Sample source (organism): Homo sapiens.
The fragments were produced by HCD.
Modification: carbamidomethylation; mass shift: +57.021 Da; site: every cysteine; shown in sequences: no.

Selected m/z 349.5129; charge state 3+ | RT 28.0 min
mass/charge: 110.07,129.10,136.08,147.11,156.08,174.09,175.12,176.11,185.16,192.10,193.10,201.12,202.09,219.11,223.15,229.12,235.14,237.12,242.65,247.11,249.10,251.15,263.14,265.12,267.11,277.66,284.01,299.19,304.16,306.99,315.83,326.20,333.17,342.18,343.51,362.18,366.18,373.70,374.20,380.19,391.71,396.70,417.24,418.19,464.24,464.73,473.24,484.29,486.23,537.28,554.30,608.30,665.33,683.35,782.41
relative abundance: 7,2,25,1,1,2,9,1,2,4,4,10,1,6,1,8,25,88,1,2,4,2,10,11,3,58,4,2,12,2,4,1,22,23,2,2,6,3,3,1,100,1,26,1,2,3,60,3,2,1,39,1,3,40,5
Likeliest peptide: TYVEHIER (99%)
PTMs: none | Calculated monoisotopic mass: 1045.5193 Da | Precursor error: -2.3 ppm | Explained intensity: 93% | Bonds covered: 7 of 7 | Protein: C-Jun-amino-terminal kinase-interacting protein 3 (MAPK8IP3, Q9UPT6) | Species: Homo sapiens | Order not fixed by the main ion series: none
Interpreted peaks: 175.12 is y1, 304.16 is y2, 417.24 is y3, 554.30 is y4, 277.66 is y4²⁺, 683.35 is y5, 342.18 is y5²⁺, 782.41 is y6, 391.71 is y6²⁺, 473.24 is y7²⁺, 315.83 is y7³⁺, 265.12 is b2, 537.28 is y4-NH3, 665.33 is y5-H2O, 333.17 is y5-H2O²⁺, 464.24 is y7-H2O²⁺, 464.73 is y7-NH3²⁺, 247.11 is b2-H2O, 237.12 is a2, 343.51 is parent-H2O³⁺, 201.12 is int. VE-CO, 223.15 is int. HI-CO, 229.12 is int. VE, 235.14 is int. YV-CO, 249.10 is int. EH-H2O, 251.15 is int. HI, 263.14 is int. YV, 267.11 is int. EH, 362.18 is int. EHI-H2O, 366.18 is int. VEH, 380.19 is int. EHI, 110.07 is Imm-H, 136.08 is Imm-Y